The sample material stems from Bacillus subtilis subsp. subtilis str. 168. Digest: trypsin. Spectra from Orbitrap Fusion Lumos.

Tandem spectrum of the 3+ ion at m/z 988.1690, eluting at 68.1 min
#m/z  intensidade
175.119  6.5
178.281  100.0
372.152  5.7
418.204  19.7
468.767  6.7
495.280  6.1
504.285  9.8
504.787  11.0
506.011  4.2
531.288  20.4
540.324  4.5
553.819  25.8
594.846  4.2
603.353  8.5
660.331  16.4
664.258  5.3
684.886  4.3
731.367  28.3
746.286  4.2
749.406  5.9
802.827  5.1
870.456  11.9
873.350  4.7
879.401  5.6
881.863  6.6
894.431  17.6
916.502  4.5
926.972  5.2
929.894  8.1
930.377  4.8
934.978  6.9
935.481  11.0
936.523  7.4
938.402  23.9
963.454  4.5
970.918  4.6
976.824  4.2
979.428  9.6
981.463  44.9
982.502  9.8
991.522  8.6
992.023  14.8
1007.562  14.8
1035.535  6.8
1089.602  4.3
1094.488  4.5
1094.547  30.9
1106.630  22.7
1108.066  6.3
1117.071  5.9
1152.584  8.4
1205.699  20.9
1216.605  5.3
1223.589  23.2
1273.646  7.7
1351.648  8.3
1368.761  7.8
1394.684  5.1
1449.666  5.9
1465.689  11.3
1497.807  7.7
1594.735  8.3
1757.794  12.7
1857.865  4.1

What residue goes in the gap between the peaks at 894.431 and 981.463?
Gap of 87.032 observed, consistent with residue mass 87.032 for serine (S).

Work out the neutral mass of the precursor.
2961.485 Da, i.e. (m/z − 1.00728) × 3.

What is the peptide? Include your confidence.
QAALRPDAIAVVYENQELSYAELNER (prob. 99%)

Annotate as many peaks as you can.
175.119 y1, 372.152 int ENQ, 418.204 y3, 468.767 b9++, 495.280 b10-H2O++, 504.285 b10++, 504.787 b10++ isotope, 531.288 y4, 540.324 b5, 553.819 b11++, 603.353 b12++, 660.331 y5, 684.886 b13++, 731.367 y6, 749.406 b14++, 870.456 b16++, 879.401 y14++, 894.431 y7, 934.978 b17++, 935.481 b17++ isotope, 936.523 b9, 963.454 y8-H2O, 981.463 y8, 991.522 b18++, 992.023 b18++ isotope, 1007.562 b10, 1089.602 b11-NH3, 1094.547 y9, 1106.630 b11, 1205.699 b12, 1216.605 b22++, 1223.589 y10, 1351.648 y11, 1368.761 b13, 1394.684 b25++, 1465.689 y12, 1497.807 b14, 1594.735 y13, 1757.794 y14

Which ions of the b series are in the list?
b5, b9, b10, b11, b12, b13, b14, b16, b17, b18, b22 and b25.